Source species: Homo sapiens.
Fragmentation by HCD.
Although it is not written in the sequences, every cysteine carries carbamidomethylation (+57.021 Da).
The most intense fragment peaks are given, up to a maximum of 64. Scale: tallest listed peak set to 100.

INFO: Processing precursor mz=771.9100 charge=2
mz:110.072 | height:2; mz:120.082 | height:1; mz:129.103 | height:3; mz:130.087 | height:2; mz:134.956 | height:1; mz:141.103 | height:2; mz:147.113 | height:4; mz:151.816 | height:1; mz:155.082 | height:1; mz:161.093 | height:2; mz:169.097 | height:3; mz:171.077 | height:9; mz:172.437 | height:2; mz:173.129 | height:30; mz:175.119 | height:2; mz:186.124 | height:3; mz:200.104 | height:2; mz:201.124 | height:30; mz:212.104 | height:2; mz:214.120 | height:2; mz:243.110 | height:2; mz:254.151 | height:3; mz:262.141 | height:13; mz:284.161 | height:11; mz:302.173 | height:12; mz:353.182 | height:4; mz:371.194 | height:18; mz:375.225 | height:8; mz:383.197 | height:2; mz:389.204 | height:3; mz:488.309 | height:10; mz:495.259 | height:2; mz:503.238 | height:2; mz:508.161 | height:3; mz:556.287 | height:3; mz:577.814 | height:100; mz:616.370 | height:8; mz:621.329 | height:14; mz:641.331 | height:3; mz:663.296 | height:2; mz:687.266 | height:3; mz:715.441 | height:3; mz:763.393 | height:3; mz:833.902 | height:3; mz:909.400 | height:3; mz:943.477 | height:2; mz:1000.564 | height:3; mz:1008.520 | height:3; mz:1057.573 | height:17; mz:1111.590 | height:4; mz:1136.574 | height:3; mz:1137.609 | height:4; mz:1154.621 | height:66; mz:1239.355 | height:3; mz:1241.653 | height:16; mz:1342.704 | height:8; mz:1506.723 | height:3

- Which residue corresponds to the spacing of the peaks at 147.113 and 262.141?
  For a gap of 115.028, the match is aspartate (D), with residue mass 115.027.

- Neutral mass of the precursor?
  Neutral mass: 1541.805 Da; formula: (m/z − 1.00728) × 2.

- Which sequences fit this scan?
  SITSPGGNNVQLIDK - 99%

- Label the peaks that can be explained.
  147.11 (y1); 262.14 (y2); 375.23 (y3); 488.31 (y4); 616.37 (y5); 715.44 (y6); 1057.57 (y10); 1154.62 (y11); 577.81 (y11++); 1241.65 (y12); 621.33 (y12++); 1342.70 (y13); 201.12 (b2); 302.17 (b3); 389.20 (b4); 129.10 (y1-H2O); 130.09 (y1-NH3); 284.16 (b3-H2O); 371.19 (b4-H2O); 173.13 (a2); 763.39 (precursor-NH3++); 155.08 (internal PG); 186.12 (internal NV-CO); 212.10 (internal PGG); 214.12 (internal NV)

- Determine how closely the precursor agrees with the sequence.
  theoretical_mz=771.9097; error=+0.3 ppm.

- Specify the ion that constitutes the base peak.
  The ion at m/z 577.814 is y11++, corresponding to the last 11 residues (PGGNNVQLIDK), charge 2+.

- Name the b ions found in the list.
  b2, b3 and b4.

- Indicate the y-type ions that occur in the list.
  y1, y2, y3, y4, y5, y6, y10, y11, y12 and y13.